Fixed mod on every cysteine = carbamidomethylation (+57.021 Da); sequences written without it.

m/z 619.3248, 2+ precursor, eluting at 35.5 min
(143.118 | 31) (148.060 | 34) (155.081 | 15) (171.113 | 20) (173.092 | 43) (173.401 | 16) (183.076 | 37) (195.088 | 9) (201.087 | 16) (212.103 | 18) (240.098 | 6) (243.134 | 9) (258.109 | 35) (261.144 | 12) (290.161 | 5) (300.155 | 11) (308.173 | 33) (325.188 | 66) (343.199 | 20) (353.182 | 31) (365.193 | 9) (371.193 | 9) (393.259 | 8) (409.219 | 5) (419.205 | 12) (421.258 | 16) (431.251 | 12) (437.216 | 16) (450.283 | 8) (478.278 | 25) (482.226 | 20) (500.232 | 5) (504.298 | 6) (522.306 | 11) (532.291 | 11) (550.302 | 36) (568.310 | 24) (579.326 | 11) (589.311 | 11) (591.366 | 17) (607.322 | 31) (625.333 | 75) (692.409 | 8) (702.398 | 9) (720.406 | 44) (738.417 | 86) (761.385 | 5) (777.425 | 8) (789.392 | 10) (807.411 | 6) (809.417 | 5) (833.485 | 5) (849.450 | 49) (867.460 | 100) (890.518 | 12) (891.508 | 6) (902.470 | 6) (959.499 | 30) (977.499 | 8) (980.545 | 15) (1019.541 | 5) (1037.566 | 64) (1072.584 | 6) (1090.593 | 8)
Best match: EAGLELGHIGLE
Est. probability: 99%
Modifications: none
Elemental formula: C54H88N14O19
Bonds covered: 9 of 11
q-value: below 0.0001
Organism: Ferrimicrobium acidiphilum
Cleavage: one end was not made by the enzyme
Order not shown by the fragments: E1-A2, I9-G10
Ions assigned:
| m/z | ion |
|---|---|
| 148.06 | y1 |
| 261.14 | y2 |
| 431.25 | y4 |
| 568.31 | y5 |
| 625.33 | y6 |
| 738.42 | y7 |
| 867.46 | y8 |
| 980.55 | y9 |
| 1037.57 | y10 |
| 201.09 | b2 |
| 258.11 | b3 |
| 371.19 | b4 |
| 500.23 | b5 |
| 977.50 | b10 |
| 1090.59 | b11 |
| 243.13 | y2-H2O |
| 300.16 | y3-H2O |
| 550.30 | y5-H2O |
| 607.32 | y6-H2O |
| 720.41 | y7-H2O |
| 849.45 | y8-H2O |
| 183.08 | b2-H2O |
| 240.10 | b3-H2O |
| 353.18 | b4-H2O |
| 482.23 | b5-H2O |
| 789.39 | b8-H2O |
| 902.47 | b9-H2O |
| 959.50 | b10-H2O |
| 1072.58 | b11-H2O |
| 173.09 | a2 |
| 343.20 | a4 |
| 143.12 | internal-GL-CO |
| 171.11 | internal-GL |
| 195.09 | internal-GH |
| 308.17 | internal-LGH |
| 365.19 | internal-GHIG |
| 421.26 | internal-LGHI |
| 437.22 | internal-ELGH |

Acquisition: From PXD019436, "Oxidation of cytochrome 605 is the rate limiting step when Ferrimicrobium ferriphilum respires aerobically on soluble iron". Sampled organism(s): Ferrimicrobium acidiphilum DSM 19497. The sample: run type: fraction series; strain: DSM 19497; material: cells; fraction: basic reverse phase fraction 07. Peptides were generated by digestion with trypsin. These are HCD spectra acquired on Orbitrap Fusion.